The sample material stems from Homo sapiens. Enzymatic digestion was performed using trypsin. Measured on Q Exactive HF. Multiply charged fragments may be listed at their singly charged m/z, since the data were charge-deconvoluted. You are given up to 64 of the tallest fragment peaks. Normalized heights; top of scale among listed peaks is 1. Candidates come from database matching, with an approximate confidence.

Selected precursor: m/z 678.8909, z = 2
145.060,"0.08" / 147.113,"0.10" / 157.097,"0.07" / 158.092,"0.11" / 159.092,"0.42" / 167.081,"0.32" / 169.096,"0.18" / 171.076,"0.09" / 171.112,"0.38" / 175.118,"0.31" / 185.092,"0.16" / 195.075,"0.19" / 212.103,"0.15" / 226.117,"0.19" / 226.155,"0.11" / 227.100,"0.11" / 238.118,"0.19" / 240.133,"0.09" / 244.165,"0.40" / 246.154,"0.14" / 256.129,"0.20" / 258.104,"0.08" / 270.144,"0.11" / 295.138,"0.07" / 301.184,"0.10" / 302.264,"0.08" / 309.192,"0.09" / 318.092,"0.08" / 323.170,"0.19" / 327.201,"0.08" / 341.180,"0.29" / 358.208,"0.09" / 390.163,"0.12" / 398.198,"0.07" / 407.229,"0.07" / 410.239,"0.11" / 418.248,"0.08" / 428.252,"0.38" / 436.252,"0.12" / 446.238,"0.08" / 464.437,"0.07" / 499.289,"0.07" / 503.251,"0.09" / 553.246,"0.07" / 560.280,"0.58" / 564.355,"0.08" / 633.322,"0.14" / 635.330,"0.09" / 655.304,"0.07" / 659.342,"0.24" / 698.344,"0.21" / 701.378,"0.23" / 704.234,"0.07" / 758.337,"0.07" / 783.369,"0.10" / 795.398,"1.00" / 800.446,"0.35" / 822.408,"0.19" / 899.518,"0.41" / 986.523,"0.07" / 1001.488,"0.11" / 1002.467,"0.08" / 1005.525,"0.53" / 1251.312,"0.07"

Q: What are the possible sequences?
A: {"AVSTVVVTTAPSPK": "99%"}

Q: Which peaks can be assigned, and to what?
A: y9 899.518, y2 244.165, y4 428.252, b2 171.112, y8 800.446, b4-H2O 341.180, y7 701.378, internal APS 256.129, internal APS-H2O 238.118, internal TAP 270.144, y2-H2O 226.155, y4-H2O 410.239, y1 147.113, b3-H2O 240.133, y5 499.289

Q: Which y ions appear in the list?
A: y1, y2, y4, y5, y7, y8 and y9.